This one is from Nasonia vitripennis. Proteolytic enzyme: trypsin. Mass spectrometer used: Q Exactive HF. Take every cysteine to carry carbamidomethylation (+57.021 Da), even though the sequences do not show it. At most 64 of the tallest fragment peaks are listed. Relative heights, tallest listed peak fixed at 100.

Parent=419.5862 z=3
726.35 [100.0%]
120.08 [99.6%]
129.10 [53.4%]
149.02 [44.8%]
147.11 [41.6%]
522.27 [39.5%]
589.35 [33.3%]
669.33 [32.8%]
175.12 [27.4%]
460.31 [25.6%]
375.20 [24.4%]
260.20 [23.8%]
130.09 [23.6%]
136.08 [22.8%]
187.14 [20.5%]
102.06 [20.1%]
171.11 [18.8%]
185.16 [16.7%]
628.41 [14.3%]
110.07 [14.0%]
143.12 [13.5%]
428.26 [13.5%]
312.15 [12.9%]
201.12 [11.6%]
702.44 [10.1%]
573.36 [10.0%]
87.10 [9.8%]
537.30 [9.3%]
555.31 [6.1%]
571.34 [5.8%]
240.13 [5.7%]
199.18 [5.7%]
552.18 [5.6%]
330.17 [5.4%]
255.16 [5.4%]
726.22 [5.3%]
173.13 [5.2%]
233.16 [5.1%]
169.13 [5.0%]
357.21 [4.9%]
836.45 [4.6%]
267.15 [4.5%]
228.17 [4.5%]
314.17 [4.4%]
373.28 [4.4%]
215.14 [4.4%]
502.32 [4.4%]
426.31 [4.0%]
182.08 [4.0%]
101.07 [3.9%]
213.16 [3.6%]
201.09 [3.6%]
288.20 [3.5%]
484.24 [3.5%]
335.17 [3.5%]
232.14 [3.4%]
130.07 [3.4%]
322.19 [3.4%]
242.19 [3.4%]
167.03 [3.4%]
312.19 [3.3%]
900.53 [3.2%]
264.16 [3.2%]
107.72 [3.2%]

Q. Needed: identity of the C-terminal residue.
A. Lysine, K.

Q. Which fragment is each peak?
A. y1-H2O = 129.10; y1 = 147.11; y5 = 589.35; y4 = 460.31; y2 = 260.20; y1-NH3 = 130.09; y3^2 = 187.14; immonium E = 102.06; int(LES-H2O) = 312.15; y6 = 702.44; b5-H2O = 537.30; b5 = 555.31; y5-H2O = 571.34; int(LES) = 330.17; b3 = 357.21; b2 = 228.17; y3 = 373.28; y2-H2O = 242.19; int(PTL) = 312.19; y8 = 900.53

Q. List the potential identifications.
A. VKEPTLESILK
How sure: 99%
Likely also present: IGFFAER [z=2] - b2 = 171.11; y1 = 175.12; y3 = 375.20; y4 = 522.27; y5 = 669.33; y6 = 726.35